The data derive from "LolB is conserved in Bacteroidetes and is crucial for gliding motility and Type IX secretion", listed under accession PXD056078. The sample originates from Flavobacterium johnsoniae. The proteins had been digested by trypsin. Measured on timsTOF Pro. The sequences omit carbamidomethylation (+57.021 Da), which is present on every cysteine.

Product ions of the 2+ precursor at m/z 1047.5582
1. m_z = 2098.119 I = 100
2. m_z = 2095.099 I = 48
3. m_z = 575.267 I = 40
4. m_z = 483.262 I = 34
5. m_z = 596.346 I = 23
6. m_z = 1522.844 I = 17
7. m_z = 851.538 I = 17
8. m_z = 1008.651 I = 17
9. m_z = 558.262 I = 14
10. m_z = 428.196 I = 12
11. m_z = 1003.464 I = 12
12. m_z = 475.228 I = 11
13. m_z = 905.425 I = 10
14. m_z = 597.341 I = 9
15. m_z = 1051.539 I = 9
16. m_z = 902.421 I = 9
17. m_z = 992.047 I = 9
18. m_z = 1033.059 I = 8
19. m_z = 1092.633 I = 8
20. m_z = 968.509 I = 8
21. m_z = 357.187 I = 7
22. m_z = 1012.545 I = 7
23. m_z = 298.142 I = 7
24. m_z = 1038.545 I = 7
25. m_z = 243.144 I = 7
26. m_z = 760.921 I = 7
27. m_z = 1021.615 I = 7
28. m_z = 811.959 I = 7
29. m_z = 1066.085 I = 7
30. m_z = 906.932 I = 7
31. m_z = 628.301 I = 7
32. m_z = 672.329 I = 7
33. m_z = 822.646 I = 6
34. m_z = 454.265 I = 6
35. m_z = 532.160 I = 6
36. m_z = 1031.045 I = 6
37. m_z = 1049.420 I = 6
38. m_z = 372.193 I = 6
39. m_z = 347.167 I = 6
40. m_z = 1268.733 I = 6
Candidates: {"DASSLTPMQAAGIAAILPNPR": "90%"}
Formula: C90H152N26O29S
Mass error: +3.8 ppm
Matched intensity: 25%
Protein: Biosynthetic peptidoglycan transglycosylase (mtgA, A0A1M5TH98)
Species: Flavobacterium johnsoniae
Order taken from the database: D1-T6, M8-A10, G12-I16, P18-R21
Annotation: 428.20 (PMQA internal); 483.26 (y4); 575.27 (b6); 596.35 (y5); 672.33 (b7); 1021.62 (y10); 1038.55 (precursor-H2O(2+)); 1092.63 (y11)